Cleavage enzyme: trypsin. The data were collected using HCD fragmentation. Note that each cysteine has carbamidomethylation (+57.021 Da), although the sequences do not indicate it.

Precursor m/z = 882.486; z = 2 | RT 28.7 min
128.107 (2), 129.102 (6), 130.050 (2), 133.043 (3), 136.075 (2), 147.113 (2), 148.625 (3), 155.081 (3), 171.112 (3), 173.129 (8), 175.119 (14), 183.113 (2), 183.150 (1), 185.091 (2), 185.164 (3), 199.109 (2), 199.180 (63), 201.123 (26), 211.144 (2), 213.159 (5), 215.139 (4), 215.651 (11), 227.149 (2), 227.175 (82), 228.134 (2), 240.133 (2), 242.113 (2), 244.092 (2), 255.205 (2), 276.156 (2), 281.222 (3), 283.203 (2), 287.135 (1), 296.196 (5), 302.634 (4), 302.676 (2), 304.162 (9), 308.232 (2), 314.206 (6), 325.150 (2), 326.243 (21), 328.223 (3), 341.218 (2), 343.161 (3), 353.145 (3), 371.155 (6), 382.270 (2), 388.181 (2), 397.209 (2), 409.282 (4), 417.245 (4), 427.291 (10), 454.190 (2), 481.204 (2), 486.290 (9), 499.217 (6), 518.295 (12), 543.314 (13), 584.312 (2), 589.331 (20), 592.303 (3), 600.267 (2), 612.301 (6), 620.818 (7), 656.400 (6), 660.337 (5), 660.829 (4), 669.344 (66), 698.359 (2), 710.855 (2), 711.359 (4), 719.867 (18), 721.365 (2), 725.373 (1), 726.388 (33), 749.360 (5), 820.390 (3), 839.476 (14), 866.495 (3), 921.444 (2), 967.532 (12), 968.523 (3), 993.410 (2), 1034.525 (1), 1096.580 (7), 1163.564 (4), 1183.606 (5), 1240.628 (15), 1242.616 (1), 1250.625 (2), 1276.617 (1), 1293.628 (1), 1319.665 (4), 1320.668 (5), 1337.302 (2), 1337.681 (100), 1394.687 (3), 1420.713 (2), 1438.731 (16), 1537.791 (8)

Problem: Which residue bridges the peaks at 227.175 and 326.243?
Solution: The gap amounts to 99.068; the matching residue is valine (V) at residue mass 99.068.

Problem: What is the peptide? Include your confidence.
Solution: LIVTPGSEQIHATIER, 99%

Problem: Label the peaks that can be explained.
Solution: y12 = 1337.681 | b2 = 227.175 | y12++ = 669.344 | a2 = 199.180 | y6 = 726.388 | int(VT) = 201.123 | b3 = 326.243 | y5 = 589.331 | y13++ = 719.867 | y13 = 1438.731 | y11 = 1240.628 | y1 = 175.119 | y7 = 839.476 | y8 = 967.532 | y4 = 518.295 | b4 = 427.291 | y2 = 304.162 | int(VT-CO) = 173.129 | y14 = 1537.791 | y11++ = 620.818 | y9 = 1096.580 | int(PGSE) = 371.155 | int(PGSEQ) = 499.217 | int(IVT) = 314.206 | y11-NH3++ = 612.301 | int(IVT-H2O) = 296.196 | y10 = 1183.606 | y12-H2O isotope = 1320.668 | y12-H2O++ = 660.337 | int(IV) = 213.159 | y12-NH3++ = 660.829 | int(TI) = 215.139 | y12-H2O = 1319.665 | y3 = 417.245 | y13-NH3++ = 711.359 | b4-H2O = 409.282 | int(IV-CO) = 185.164 | int(PG) = 155.081 | y10++ = 592.303 | int(TPGS) = 343.161 | int(TP-CO) = 171.112 | b3-H2O = 308.232 | int(TP) = 199.109 | int(PGS) = 242.113 | y13-H2O++ = 710.855 | y13-H2O = 1420.713 | int(VT-H2O) = 183.113 | y2-NH3 = 287.135

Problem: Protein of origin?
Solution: Aconitate hydratase, mitochondrial (EmuJ_000158800, A0A087VZY6), residues 412 to 427.

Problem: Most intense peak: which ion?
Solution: m/z 1337.681 is y12: the last 12 residues (PGSEQIHATIER), charge 1+.